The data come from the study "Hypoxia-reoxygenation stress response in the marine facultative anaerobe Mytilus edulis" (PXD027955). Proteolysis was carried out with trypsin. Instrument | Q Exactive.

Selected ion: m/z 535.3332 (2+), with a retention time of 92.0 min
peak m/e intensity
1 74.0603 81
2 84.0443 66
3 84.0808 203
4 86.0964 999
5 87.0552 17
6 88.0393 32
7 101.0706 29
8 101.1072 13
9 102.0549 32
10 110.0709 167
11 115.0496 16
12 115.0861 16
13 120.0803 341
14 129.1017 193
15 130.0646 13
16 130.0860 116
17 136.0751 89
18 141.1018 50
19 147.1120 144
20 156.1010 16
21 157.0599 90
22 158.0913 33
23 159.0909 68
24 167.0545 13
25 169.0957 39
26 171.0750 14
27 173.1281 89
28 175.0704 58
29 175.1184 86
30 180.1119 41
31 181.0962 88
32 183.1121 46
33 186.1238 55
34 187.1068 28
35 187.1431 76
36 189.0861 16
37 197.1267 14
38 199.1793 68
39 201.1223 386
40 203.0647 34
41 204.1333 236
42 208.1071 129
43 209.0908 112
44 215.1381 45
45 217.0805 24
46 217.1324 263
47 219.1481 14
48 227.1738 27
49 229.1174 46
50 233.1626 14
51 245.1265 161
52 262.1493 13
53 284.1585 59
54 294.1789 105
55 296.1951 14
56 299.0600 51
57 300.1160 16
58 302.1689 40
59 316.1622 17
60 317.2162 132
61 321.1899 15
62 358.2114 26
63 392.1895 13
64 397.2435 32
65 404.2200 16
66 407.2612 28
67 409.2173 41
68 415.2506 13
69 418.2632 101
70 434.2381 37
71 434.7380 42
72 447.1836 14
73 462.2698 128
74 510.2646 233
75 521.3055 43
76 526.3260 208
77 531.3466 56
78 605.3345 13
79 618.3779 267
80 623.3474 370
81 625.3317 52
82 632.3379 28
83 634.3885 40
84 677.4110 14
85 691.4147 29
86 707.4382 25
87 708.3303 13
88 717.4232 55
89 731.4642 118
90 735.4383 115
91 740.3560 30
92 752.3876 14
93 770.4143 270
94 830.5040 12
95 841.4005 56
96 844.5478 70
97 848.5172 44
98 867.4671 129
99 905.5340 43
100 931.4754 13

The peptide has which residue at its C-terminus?
Lysine [K].

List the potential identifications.
QPLLSLTLGK - 99%

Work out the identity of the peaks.
imm(T) (74.0603), imm(Q-NH3) (84.0443), imm(K-NH3) (84.0808), imm(L/I) (86.0964), a1 (101.0706), imm(K) (101.1072), y1-H2O (129.1017), y1-NH3 (130.0860), y1 (147.1120), y2-H2O (186.1238), y2-NH3 (187.1068), y2 (204.1333), b2-H2O (208.1071), b2-NH3 (209.0908), int. SLT-H2O (284.1585), int. SLT (302.1689), y3 (317.2162), b3-H2O (321.1899), int. LSLT (415.2506), y4 (418.2632), b5-H2O (521.3055), precursor-H2O(2+) (526.3260), y5 (531.3466), y6 (618.3779), b6-H2O (634.3885), y7 (731.4642), b7-H2O (735.4383), y8 (844.5478), b8-H2O (848.5172), b9-H2O (905.5340)
Probably mixed in: SDPFLTFSR, charge 2, m/z 535.27; its peaks: y1 (175.1184), b2 (203.0647), y2 (262.1493), b3 (300.1160), y3 (409.2173), b4 (447.1836), y4 (510.2646), y5 (623.3474), y6 (770.4143), y7 (867.4671)